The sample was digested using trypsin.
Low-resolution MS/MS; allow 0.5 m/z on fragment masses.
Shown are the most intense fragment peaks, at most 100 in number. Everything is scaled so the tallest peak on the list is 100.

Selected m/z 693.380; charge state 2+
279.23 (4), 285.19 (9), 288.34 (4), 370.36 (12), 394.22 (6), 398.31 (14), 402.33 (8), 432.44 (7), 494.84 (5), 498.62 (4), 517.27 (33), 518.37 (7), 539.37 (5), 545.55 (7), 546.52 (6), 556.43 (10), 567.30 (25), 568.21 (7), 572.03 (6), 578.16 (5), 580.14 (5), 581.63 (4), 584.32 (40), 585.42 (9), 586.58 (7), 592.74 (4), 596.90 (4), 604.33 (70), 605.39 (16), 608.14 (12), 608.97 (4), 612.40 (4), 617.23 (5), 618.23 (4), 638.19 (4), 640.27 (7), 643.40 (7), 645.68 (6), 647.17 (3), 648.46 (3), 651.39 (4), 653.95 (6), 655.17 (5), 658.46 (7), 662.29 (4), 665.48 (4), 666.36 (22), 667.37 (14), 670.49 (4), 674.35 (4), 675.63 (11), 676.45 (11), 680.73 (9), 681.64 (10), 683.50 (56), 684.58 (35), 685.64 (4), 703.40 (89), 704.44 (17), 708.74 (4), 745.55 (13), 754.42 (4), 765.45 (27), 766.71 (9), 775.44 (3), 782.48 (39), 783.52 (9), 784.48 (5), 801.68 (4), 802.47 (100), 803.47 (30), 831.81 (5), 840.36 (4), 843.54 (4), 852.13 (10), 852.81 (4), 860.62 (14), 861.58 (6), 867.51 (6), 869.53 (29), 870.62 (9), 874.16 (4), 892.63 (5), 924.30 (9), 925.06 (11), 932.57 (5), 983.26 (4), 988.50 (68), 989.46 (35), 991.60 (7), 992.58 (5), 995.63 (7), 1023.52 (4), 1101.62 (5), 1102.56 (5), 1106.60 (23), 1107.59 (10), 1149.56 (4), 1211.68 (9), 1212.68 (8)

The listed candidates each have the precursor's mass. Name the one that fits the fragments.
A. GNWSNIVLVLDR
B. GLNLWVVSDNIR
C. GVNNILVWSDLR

B fits best. Counting the matched b and y ions gives 3 for A, 17 for B and 6 for C.

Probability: 99%
Interpreted peaks: 288.34 [y2 +IR] | 402.33 [y3 +N] | 517.27 [y4 +D] | 604.33 [y5 +S] | 703.40 [y6 +V] | 802.47 [y7 +V] | 988.50 [y8 +W] | 494.84 [y8++] | 1101.62 [y9 +L] | 285.19 [b3 +GLN] | 398.31 [b4 +L] | 584.32 [b5 +W] | 683.50 [b6 +V] | 782.48 [b7 +V] | 869.53 [b8 +S] | 1211.68 [b11 +DNI] | 567.30 [b5-NH3] | 666.36 [b6-NH3] | 765.45 [b7-NH3] | 370.36 [a4] | 556.43 [a5] | 518.37 [y4 M+1] | 568.21 [b5-NH3 M+1] | 585.42 [b5 M+1] | 605.39 [y5 M+1] | 704.44 [y6 M+1] | 783.52 [b7 M+1] | 803.47 [y7 M+1] | 870.62 [b8 M+1] | 989.46 [y8 M+1] | 1212.68 [b11 M+1]